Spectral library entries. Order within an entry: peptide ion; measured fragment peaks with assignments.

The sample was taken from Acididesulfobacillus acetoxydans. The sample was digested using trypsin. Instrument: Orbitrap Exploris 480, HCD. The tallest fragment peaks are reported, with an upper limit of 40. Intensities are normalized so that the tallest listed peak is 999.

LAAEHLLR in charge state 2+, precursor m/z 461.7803
* 101.072=48
* 110.072=168 <imm. H>
* 115.088=55 <internal AA-CO>
* 129.103=157
* 136.077=50
* 143.083=48 <internal AA>
* 157.134=492 <a2>
* 173.129=120
* 175.120=264 <y1>
* 185.130=449 <b2>
* 201.089=59 <internal AE>
* 256.167=103 <b3>
* 269.678=259 <y4 2+>
* 288.204=155 <y2>
* 325.195=114 <y5-H2O 2+>
* 334.201=116 <y5 2+>
* 359.245=47
* 362.219=55
* 369.718=493 <y6 2+>
* 401.290=235 <y3>
* 405.237=747 <y7 2+>
* 450.243=63
* 450.578=46
* 488.284=85
* 494.276=43 <a5>
* 501.290=48
* 522.267=73 <b5>
* 538.349=527 <y4>
* 586.336=73
* 599.318=58
* 610.347=89
* 616.346=108
* 635.363=52
* 641.377=45
* 667.392=395 <y5>
* 669.373=177
* 721.408=46 <y6-NH3>
* 723.427=131
* 738.430=999 <y6>
* 809.468=547 <y7>
How sure: 99%

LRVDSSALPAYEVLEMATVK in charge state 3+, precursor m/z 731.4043
* 120.082=248
* 129.103=507 <y1-H2O>
* 136.076=489 <imm. Y>
* 141.104=125 <internal PA-CO>
* 147.114=230 <y1>
* 169.098=116 <internal PA>
* 201.125=235 <y4-NH3 2+>
* 207.115=141
* 244.164=123
* 249.125=158
* 272.175=199
* 332.163=134 <internal PAY>
* 418.273=134 <y4>
* 437.209=108
* 461.205=227 <internal PAYE>
* 520.807=137
* 549.305=138 <y5>
* 675.859=219 <y12 2+>
* 678.355=216 <y6>
* 689.014=233
* 698.687=126
* 701.391=109
* 725.712=269 <p-NH3 3+>
* 728.318=145
* 729.397=692 <b7>
* 791.437=462 <y7>
* 814.483=166 <a8>
* 842.478=999 <b8>
* 873.409=314
* 890.507=235 <y8>
* 988.448=114
* 990.499=133
* 1010.564=242 <b10>
* 1019.540=176 <y9>
* 1020.573=123
* 1182.610=136 <y10>
* 1183.618=205
* 1302.635=154
* 1303.674=109
* 1350.704=185 <y12>
How sure: 90%